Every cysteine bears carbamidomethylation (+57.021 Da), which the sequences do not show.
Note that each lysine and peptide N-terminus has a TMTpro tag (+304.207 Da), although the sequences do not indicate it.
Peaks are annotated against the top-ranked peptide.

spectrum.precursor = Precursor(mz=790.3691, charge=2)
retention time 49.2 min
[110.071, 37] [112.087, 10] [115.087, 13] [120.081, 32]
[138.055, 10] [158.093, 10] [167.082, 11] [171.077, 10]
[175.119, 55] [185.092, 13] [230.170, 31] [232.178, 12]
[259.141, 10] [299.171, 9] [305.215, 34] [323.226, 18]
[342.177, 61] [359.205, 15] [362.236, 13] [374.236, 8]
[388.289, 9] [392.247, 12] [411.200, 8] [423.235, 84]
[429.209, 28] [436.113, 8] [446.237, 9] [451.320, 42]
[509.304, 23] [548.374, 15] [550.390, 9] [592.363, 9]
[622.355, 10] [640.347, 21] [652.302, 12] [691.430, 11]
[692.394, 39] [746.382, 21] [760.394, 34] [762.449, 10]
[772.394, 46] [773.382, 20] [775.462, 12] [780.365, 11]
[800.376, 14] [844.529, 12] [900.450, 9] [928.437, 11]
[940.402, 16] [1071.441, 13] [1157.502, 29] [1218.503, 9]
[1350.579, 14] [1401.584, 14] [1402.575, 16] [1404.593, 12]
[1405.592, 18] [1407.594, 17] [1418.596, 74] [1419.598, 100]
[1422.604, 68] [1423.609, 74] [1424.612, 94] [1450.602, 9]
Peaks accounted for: 112.09 [R-NH3 immonium]; 120.08 [F immonium]; 158.09 [y1-NH3]; 175.12 [y1]; 259.14 [y2-NH3]; 305.22 [intact tag]; 362.24 [b1]; 423.24 [y3]; 509.30 [b2]; 640.35 [b3]; 652.30 [y6]; 780.37 [y7]; 800.38 [b4]; 928.44 [b5]; 940.40 [y8]; 1071.44 [y9]; 1157.50 [b8]; 1218.50 [y10]
Proposed peptide: GFMCQGGDFTR
Confidence: high
Formula: C61[13C]7H103N17[15N]2O20S2
Calculated mass: 1578.7244 Da
Bond coverage: 7 of 10
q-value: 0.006
Observed mass: 1578.724 Da
Peptide ends: one end was not made by the enzyme
Order not fixed by the main ion series: G6-D8, F9-T10

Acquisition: The sample was obtained from Homo sapiens. Conditions of this sample: strain: HEC-50B; material: cells; time: 12 days culture; extract: phosphopeptides (Fe-NTA enrichment); mixed conditions: wild type and MAPK14 knockout, 2D monolayer and 3D spheroid; fraction: 4. Enzyme used for proteolysis: trypsin. Note that the data were acquired on Orbitrap Exploris 480 with HCD fragmentation.